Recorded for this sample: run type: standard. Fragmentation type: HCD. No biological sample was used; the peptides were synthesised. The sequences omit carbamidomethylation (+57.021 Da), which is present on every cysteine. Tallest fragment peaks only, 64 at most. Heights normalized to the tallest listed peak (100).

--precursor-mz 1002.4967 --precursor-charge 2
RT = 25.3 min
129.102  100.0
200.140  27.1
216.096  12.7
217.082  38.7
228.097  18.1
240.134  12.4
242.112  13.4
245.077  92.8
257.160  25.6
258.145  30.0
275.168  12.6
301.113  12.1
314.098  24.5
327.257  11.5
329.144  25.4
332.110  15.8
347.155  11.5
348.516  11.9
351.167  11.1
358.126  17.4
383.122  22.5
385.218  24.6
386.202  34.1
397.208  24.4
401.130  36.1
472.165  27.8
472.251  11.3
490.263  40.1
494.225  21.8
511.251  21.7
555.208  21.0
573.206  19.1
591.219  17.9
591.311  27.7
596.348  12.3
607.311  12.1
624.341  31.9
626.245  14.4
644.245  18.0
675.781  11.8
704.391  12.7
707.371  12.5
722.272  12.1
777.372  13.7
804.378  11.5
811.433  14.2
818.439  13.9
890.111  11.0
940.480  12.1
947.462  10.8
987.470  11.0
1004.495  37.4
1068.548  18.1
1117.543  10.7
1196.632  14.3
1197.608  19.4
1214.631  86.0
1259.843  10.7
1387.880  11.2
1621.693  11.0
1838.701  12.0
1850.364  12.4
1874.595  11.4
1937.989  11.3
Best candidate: DESSATAKPLGENLTSQQK (99%)
Mods: none
Elemental formula: C82H138N24O34
Theoretical neutral mass: 2002.9807 Da
Residues whose order the peaks leave open: D1-E2, S4-T6, A7-K8, P9-L10, S16-Q17, Q18-K19
Identified fragments: 275.168 = y2, 490.263 = y4, 591.311 = y5, 704.391 = y6, 818.439 = y7, 947.462 = y8, 1004.495 = y9, 1214.631 = y11, 245.077 = b2, 332.110 = b3, 591.219 = b6, 129.102 = y1-H2O, 257.160 = y2-H2O, 258.145 = y2-NH3, 385.218 = y3-H2O, 386.202 = y3-NH3, 472.251 = y4-H2O, 987.470 = y9-NH3, 1196.632 = y11-H2O, 1197.608 = y11-NH3, 314.098 = b3-H2O, 401.130 = b4-H2O, 472.165 = b5-H2O, 573.206 = b6-H2O, 644.245 = b7-H2O, 217.082 = a2, 200.140 = internal-AK, 216.096 = internal-SQ, 301.113 = internal-GEN, 347.155 = internal-SSAT, 397.208 = internal-PLGE, 511.251 = internal-PLGEN